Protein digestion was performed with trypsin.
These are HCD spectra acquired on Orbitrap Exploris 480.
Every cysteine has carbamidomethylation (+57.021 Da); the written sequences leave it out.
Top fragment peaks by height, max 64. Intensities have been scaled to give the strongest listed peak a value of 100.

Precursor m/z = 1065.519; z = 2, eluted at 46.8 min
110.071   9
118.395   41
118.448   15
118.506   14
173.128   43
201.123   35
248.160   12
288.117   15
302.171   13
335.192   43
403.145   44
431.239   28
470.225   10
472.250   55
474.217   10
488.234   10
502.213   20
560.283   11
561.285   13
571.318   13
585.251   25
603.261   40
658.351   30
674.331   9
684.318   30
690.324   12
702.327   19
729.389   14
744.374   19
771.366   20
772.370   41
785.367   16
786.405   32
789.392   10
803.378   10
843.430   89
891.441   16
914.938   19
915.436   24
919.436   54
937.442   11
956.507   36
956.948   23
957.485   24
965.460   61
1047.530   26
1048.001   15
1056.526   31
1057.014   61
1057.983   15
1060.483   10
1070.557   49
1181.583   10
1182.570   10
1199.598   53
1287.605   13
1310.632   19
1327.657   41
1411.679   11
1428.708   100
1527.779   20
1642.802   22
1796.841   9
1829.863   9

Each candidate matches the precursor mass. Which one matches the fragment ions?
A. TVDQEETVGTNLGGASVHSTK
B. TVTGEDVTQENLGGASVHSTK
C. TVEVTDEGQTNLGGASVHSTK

Best fit: B
b and y ions matched in the spectrum: 14 for A, 25 for B and 14 for C.

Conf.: 0.99
Fragment assignments:
110.071,imm. H
173.128,a(2)
201.123,b(2)
248.160,y(2)
288.117,internal TGE
302.171,b(3)
335.192,y(3)
403.145,internal TGED
470.225,b(5)-H2O
472.250,y(4)
488.234,b(5)
571.318,y(5)
585.251,b(6)-H2O
603.261,b(6)
658.351,y(6)
674.331,a(7)
684.318,b(7)-H2O
702.327,b(7)
729.389,y(7)
785.367,b(8)-H2O
786.405,y(8)
803.378,b(8)
843.430,y(9)
914.938,y(18)++
915.436,y(18)++ isotope
956.507,y(10)
956.948,y(19)-NH3++
965.460,y(19)++
1057.014,precursor-NH3++
1060.483,b(10)
1070.557,y(11)
1181.583,y(12)-H2O
1182.570,y(12)-NH3
1199.598,y(12)
1287.605,b(12)
1310.632,y(13)-NH3
1327.657,y(13)
1411.679,y(14)-NH3
1428.708,y(14)
1527.779,y(15)
1642.802,y(16)